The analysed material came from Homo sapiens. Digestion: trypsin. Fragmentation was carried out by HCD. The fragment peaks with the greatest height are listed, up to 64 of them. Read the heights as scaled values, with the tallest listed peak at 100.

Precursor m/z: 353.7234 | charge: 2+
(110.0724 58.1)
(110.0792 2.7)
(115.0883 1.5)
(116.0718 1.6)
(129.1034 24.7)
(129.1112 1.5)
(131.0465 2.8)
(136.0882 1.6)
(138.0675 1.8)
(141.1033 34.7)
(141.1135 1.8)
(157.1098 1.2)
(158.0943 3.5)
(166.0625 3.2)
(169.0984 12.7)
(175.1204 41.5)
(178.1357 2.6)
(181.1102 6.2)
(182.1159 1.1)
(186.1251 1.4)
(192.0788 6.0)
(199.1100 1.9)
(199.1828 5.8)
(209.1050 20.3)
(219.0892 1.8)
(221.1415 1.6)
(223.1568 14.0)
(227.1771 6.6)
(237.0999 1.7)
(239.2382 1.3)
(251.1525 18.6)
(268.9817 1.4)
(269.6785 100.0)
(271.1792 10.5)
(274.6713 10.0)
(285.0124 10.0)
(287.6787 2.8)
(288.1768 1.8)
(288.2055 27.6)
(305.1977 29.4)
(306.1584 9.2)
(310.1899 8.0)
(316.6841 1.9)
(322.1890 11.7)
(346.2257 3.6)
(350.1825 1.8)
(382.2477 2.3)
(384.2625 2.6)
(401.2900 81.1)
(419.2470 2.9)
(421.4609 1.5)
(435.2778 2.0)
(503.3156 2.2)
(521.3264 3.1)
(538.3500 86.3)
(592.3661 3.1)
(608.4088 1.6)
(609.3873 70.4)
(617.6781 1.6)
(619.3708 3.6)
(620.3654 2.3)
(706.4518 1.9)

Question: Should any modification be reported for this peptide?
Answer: No, nothing to report.

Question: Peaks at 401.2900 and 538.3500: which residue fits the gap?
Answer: Observed difference: 137.0600. Matching residue: histidine (H). Residue mass: 137.0589.

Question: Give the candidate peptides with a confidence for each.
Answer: PAHLLR
Chance of being right: 95%

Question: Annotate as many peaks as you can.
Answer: {"269.68": "y4^2", "538.35": "y4", "401.29": "y3", "609.39": "y5", "110.07": "imm. H", "175.12": "y1", "141.10": "a2", "305.20": "y5^2", "288.21": "y2", "209.11": "internal AH", "251.15": "internal HL", "223.16": "internal HL-CO", "169.10": "b2", "322.19": "internal AHL", "271.18": "y2-NH3", "306.16": "b3", "227.18": "internal LL", "181.11": "internal AH-CO", "199.18": "internal LL-CO", "158.09": "y1-NH3", "592.37": "y5-NH3", "521.33": "y4-NH3", "419.25": "b4", "384.26": "y3-NH3", "435.28": "internal AHLL", "157.11": "y1-H2O", "182.12": "internal AH-CO 13C"}

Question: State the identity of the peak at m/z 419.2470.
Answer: Assignment for m/z 419.2470: b4, i.e. the first 4 residues (PAHL), charge 1+.

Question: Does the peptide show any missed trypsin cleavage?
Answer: Zero.